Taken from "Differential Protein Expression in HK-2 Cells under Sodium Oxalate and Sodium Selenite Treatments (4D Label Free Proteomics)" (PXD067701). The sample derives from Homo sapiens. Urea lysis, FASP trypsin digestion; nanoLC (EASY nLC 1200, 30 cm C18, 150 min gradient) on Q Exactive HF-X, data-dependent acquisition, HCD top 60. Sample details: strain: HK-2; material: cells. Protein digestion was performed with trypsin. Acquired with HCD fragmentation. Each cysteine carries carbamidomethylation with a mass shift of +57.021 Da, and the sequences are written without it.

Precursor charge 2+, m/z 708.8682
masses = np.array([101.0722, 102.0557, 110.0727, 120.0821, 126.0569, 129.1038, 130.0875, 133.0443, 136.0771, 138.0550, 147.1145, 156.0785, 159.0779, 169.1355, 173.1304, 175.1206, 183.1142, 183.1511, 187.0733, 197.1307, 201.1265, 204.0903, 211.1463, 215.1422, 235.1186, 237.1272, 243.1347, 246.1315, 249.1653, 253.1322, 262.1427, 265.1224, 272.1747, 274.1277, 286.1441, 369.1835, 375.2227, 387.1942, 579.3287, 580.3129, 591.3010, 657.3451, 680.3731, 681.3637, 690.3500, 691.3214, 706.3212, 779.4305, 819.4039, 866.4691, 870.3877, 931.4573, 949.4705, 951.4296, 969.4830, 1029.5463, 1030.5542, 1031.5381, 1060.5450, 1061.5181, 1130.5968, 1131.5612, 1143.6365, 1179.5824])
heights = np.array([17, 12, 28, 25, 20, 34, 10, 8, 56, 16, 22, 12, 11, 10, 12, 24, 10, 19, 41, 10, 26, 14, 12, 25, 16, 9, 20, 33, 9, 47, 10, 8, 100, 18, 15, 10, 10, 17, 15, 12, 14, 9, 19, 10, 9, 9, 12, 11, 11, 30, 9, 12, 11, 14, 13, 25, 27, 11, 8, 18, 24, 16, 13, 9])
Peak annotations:
175.1206 y1
272.1747 y2
387.1942 y3
591.3010 y5
706.3212 y6
819.4039 y7
1061.5181 y9
243.1347 b2
369.1835 y3-H2O
580.3129 b5-H2O
102.0557 a1
215.1422 a2
286.1441 internal LDG
101.0722 imm Q
120.0821 imm F
Possible sequences:
#1 ELINQLDGFDPR (prob. 0.99)
Elemental formula: C62H97N17O21; Theoretical neutral mass: 1415.7045 Da; Precursor mass error: +12.2 ppm; Intensity explained: 29%; Cleavages seen: 8 of 11; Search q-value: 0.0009; Organism: Homo sapiens; Termini: one end was not made by the enzyme; Residues the ladder does not order: E1-L2, N4-Q5, G8-F9